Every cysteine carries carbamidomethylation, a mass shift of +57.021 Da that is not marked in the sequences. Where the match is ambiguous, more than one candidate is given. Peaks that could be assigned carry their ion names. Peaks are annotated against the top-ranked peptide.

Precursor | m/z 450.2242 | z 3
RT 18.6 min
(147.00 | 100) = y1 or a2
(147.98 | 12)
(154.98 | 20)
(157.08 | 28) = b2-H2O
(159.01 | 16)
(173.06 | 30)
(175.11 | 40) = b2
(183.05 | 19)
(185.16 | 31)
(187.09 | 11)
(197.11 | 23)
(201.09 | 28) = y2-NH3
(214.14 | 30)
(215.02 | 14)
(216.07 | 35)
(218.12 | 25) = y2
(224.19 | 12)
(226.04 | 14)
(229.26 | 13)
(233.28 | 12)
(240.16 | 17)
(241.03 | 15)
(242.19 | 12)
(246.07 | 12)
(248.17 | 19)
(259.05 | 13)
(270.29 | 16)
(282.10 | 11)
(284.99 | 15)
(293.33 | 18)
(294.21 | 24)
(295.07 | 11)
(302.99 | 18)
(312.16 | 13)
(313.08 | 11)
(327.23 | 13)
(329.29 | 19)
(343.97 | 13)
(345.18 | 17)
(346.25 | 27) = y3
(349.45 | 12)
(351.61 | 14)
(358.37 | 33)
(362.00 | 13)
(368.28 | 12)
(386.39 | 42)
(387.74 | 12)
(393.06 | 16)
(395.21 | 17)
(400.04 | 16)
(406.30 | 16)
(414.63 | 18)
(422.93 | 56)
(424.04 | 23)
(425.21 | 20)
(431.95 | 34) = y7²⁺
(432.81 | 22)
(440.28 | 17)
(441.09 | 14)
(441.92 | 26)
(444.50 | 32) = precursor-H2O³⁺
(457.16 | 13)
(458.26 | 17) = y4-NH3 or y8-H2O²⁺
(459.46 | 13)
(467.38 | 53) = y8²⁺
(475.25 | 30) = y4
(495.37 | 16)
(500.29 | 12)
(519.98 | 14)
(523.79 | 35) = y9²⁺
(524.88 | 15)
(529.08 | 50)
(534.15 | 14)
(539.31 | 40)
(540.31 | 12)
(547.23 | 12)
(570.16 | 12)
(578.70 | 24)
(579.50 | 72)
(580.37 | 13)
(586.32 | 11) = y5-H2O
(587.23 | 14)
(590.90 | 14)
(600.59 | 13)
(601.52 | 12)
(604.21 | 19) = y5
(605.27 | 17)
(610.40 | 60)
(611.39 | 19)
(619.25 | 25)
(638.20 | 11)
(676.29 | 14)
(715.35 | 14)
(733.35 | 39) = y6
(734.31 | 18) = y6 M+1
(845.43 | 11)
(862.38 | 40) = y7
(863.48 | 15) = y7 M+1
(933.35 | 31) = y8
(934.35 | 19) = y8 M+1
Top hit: SSQLAEEEEKAK (99%)
Modifications: none | Calculated mass: 1347.6518 Da | Explained intensity: 29% | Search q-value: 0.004 | Source protein: Myosin-10 (MYH10, P35580) | Protein positions: 1012-1023 | Specificity: one end was not made by the enzyme | Residues the ladder does not order: A11-K12

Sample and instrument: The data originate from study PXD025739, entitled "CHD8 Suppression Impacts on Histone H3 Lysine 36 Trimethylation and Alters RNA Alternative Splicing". Organism(s): Homo sapiens. Recorded for this sample: strain: iPSC-derived neural progenitor line GM8330-8; material: nuclear fraction; treatment: CHD8 immunoprecipitation (antibody NB100-60417, N-terminal); extract: co-immunoprecipitate, in-gel trypsin digest. Peptides were generated by digestion with trypsin. The measurements used Orbitrap Fusion as the mass spectrometer and HCD for fragmentation. Expect fragment mass errors of up to 0.5 m/z.